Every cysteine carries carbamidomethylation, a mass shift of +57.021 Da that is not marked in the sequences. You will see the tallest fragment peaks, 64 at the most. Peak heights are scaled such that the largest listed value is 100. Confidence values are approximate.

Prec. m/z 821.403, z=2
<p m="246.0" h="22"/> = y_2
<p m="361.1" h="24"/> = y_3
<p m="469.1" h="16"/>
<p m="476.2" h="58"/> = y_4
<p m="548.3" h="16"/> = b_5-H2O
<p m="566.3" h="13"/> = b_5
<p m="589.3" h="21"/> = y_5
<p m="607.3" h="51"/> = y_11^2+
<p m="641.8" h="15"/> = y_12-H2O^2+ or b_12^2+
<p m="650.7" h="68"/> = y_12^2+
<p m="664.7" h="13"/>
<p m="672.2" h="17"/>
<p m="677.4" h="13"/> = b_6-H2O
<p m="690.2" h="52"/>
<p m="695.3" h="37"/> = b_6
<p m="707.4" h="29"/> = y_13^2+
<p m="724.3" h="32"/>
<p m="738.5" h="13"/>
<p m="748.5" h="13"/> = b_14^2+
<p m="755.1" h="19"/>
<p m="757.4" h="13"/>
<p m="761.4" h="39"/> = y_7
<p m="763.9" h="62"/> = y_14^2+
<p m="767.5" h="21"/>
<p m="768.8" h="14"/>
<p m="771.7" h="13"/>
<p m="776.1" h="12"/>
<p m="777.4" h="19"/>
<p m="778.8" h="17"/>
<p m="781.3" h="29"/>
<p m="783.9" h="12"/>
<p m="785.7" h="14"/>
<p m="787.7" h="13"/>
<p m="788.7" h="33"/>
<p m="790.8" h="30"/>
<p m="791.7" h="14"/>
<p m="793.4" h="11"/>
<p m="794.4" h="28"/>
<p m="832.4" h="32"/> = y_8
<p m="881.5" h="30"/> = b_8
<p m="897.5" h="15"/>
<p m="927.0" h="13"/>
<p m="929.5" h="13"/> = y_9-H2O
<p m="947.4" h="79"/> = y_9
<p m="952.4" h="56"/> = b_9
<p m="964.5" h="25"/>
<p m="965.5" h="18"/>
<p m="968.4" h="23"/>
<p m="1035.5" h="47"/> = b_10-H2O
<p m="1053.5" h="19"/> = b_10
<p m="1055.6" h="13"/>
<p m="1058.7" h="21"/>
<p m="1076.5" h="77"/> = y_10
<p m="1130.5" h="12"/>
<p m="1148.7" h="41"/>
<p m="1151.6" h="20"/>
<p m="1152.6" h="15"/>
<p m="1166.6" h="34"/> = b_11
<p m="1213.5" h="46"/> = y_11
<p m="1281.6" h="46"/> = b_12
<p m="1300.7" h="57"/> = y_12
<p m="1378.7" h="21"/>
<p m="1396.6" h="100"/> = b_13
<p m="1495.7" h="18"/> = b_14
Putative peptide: DLLSHEDAATLN(+0.98)DVK
Estimated confidence: near certain
Close rivals: none
Modifications: deamidation on N12
Molecular formula: C69H112N18O28
Theoretical neutral mass: 1640.7893 Da
Cleavages seen: 14 of 14
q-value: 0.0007
Protein: Calcium uniporter protein, mitochondrial (Mcu, Q3UMR5)
Organism: Mus musculus
Neutral mass: 1640.791 Da
Order not fixed by the main ion series: none

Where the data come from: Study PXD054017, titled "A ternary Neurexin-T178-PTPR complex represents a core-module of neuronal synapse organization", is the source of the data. The study covers Mus musculus and Rattus norvegicus. The proteins had been digested by trypsin. The peptide ions were fragmented by CID. Fragment masses are of low resolution, good to about 0.5 m/z.